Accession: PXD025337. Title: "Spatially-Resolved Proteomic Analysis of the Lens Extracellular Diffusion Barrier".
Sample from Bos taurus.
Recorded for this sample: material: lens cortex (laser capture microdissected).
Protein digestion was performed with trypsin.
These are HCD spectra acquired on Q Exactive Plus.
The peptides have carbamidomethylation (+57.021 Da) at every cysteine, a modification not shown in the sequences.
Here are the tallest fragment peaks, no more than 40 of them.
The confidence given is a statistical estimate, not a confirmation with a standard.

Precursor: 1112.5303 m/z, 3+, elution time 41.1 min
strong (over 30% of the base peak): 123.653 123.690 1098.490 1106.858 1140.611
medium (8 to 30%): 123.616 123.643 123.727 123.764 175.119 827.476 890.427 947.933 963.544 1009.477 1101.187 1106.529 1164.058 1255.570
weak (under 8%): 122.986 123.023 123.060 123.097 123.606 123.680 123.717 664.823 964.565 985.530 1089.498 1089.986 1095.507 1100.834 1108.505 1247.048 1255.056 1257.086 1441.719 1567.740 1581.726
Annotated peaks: 175.119 -> y1; 827.476 -> y7; 1140.611 -> y10; 1441.719 -> y12; 1164.058 -> y18(2+); 1257.086 -> y20(2+); 1009.477 -> b8; 664.823 -> b10(2+); 947.933 -> b14(2+); 1098.490 -> b16(2+); 1255.056 -> b19(2+); 1089.986 -> b16-NH3(2+); 1106.529 -> precursor-H2O(3+); 1106.858 -> precursor-NH3(3+)
Candidates, best first:
1) QYVFERGEYRHWNEWDANQPQLQSVR - 0.90
Formula: C149H211N45O44
Precursor mass error: +1.0 ppm
Intensity explained: 53%
Backbone bonds with an ion: 7 of 25